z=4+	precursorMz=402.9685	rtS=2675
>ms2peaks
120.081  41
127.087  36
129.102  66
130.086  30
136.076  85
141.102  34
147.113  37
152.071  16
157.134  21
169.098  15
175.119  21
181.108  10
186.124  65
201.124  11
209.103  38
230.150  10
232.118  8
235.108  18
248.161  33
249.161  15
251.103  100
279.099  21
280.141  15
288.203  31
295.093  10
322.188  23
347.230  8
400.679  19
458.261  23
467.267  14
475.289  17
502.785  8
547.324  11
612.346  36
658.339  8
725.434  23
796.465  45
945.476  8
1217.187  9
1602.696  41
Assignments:
m/z 147.113: y1+ +K
m/z 248.161: y2+ +T
m/z 347.230: y3+ +V
m/z 475.289: y4+ +Q
m/z 612.346: y5+ +H
m/z 725.434: y6+ +I
m/z 796.465: y7+ +A
m/z 467.267: y8++ +H
m/z 502.785: y9++ +A
m/z 129.102: y1-H2O+
m/z 130.086: y1-NH3+
m/z 230.150: y2-H2O+
m/z 458.261: y4-NH3+
m/z 186.124: a2+
m/z 181.108: internal-AH-CO
m/z 201.124: internal-VT
m/z 209.103: internal-AH
m/z 251.103: internal-DY-CO
m/z 279.099: internal-DY
m/z 280.141: internal-AHA
m/z 322.188: internal-LAH
m/z 136.076: imm Y
Sequence: NVDYLAHAIHQVTK
P(correct): 0.99
Could also be: n/a
PTMs: none; Intensity explained: 66%; Bond coverage: 9 of 13; Taxon: Schistosoma mansoni; Order not shown by the fragments: N1-L5

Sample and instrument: Material from Schistosoma mansoni was analysed. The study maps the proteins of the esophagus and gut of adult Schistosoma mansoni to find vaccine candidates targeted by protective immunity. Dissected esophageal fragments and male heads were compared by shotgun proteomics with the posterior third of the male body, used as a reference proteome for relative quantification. The sample: material: esophageal fragment; time: adult, 45 days after mouse infection. enzyme=trypsin.